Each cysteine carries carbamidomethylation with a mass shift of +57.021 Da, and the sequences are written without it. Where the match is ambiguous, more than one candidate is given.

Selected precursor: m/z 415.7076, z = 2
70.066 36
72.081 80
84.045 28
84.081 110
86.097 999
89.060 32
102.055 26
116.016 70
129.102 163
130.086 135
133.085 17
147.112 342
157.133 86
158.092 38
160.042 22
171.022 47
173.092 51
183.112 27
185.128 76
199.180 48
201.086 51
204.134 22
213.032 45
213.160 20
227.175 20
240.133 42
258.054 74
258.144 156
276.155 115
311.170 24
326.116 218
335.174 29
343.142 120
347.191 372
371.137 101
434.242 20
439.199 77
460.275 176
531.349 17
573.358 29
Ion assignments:
ion	m/z
a1	84.05
K-NH3 immonium	84.08
L/I immonium	86.10
E immonium	102.06
y1-H2O	129.10
y1-NH3	130.09
y1	147.11
int(LA-CO)	157.13
int(LA)	185.13
a3	343.14
b3	371.14
y4	460.28
Possible identities: {"[Gln->pyro-Glu]-QQMELAK": 0.65}
Measured neutral mass: 829.401 Da

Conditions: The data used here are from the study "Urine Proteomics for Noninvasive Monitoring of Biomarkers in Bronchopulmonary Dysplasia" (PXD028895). Source species: Homo sapiens. The sample: material: urine; time: within 72 hours of birth; extract: MStern Blotting tryptic digest. Digestion of the proteins employed trypsin. Peptides were fragmented with HCD and the spectra were recorded on Q Exactive.